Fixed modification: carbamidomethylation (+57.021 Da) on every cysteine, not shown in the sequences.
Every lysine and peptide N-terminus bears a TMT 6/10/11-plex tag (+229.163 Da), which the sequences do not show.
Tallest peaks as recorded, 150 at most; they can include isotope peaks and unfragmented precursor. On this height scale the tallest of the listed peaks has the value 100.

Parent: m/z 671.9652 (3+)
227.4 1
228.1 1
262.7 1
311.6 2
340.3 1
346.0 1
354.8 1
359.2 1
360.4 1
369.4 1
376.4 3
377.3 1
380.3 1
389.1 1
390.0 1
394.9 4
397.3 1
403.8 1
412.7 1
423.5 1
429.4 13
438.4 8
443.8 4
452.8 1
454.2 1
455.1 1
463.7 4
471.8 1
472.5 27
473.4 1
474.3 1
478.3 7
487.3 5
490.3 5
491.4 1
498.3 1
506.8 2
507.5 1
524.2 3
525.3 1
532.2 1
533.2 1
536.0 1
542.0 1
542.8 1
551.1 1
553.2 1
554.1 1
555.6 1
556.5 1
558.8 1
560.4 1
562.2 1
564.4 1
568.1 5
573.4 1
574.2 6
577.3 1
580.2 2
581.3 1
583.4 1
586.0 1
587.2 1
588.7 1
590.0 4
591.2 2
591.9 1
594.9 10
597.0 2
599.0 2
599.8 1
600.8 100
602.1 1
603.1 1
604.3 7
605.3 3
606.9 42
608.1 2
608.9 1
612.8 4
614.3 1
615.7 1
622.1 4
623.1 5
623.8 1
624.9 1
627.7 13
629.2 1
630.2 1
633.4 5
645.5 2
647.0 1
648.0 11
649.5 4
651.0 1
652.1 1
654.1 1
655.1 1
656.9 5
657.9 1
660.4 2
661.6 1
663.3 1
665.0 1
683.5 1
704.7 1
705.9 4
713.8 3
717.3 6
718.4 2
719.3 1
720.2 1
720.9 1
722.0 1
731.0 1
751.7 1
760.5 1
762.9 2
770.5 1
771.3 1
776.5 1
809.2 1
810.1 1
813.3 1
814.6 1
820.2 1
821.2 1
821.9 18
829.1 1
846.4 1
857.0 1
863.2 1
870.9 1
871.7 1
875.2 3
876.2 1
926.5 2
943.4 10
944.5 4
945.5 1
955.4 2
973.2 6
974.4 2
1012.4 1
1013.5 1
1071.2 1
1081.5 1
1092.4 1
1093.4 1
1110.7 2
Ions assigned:
y1: 376.4
y2: 490.3
y3: 604.3
y4: 717.3
y6: 943.4
y6++: 472.5
y9++: 648.0
b9++: 705.9
b10++: 762.9
b3-H3PO4: 622.1
b6-H3PO4: 973.2
b6-H3PO4++: 487.3
b9-H3PO4++: 656.9
b10-H3PO4++: 713.8
y1 M+1: 377.3
y2 M+1: 491.4
y3 M+1: 605.3
y4 M+1: 718.4
y6 M+1: 944.5
b6-H3PO4 M+1: 974.4
Sequence: S[+79.9663]RS[+79.9663]PSS[+79.9663]PELNNK - strong, 85% or S[+79.9663]RS[+79.9663]PS[+79.9663]SPELNNK - very weak, 5% or SRS[+79.9663]PS[+79.9663]S[+79.9663]PELNNK - very weak, 5%
The fragments leave the site open.
Calculated monoisotopic mass: 2012.8776 Da | Mass error: -1.9 ppm | Explained intensity: 24% | Backbone bonds with an ion: 6 of 11 | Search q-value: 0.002 | Protein match: Serine/arginine repetitive matrix protein 2 (SRRM2, Q9UQ35) | Protein positions: 1497-1508 | Precursor neutral mass: 2012.874 Da

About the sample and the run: Material from Homo sapiens was analysed. The sample: strain: HEK293T; material: cells; extract: phosphopeptide enrichment (Fe-NTA); fraction: 3. For digestion, trypsin was used. Acquired on Orbitrap Fusion Lumos with CID. MS2 resolution: low (0.5 m/z tolerance).